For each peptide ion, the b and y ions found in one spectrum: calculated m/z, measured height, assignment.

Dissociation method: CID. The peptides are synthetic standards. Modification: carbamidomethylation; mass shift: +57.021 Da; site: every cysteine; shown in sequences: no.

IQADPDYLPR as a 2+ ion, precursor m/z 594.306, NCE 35
242.150 32 b_2
272.172 8 y_2
313.187 9 b_3
380.703 1 y_6++
385.256 8 y_3
428.214 25 b_4
537.764 11 y_9++
548.319 5 y_4
640.294 3 b_6
760.399 53 y_6
803.357 6 b_7
875.426 22 y_7
916.441 9 b_8
946.463 100 y_8

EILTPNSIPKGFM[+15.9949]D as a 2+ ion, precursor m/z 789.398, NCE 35
243.134 2 b_2
281.080 3 y_2
356.218 4 b_3
412.205 3 y_7++
457.266 12 b_4
485.170 2 y_4
554.318 1 b_5
561.268 39 y_10++
611.792 26 y_11++
613.265 3 y_5
649.361 2 b_12++
668.361 20 b_6
710.318 85 y_6
722.879 8 b_13++
724.876 2 y_13++
755.393 6 b_7
823.402 8 y_7
868.477 18 b_8
910.434 7 y_8
965.530 1 b_9
1024.477 3 y_9
1121.530 100 y_10
1222.577 19 y_11
1297.715 4 b_12
1335.661 4 y_12

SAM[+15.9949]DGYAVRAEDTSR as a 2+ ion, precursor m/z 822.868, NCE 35
363.199 24 y_3
478.160 8 b_5
584.291 1 y_10++
612.802 100 y_11++
670.315 2 y_12++
678.305 2 y_6
743.833 2 y_13++
779.352 2 y_14++
1167.510 4 b_11
1282.537 21 b_12
1470.617 1 b_14

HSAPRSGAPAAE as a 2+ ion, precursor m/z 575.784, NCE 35
219.098 4 y_2
225.098 22 b_2
290.135 1 y_3
296.135 6 b_3
382.694 2 b_8++
387.187 23 y_4
428.220 2 y_9++
431.220 6 b_9++
458.225 18 y_5
466.738 27 b_10++
502.257 100 b_11++
507.254 4 y_11++
549.289 4 b_5
636.321 1 b_6
693.343 2 b_7
758.379 1 y_8
764.380 36 b_8
855.432 47 y_9
926.469 53 y_10
932.470 9 b_10
1003.507 7 b_11
1013.501 39 y_11

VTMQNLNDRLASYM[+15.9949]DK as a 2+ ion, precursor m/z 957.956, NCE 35
536.764 2 b_9++
572.238 3 y_4
614.785 16 y_10++
659.271 3 y_5
672.340 1 b_12++
687.349 8 b_6
753.872 1 b_13++
801.392 2 b_7
843.392 2 y_7
857.898 7 y_14++
884.903 3 b_15++
908.422 6 y_15++
916.419 2 b_8
1072.520 1 b_9
1228.563 100 y_10
1768.799 2 b_15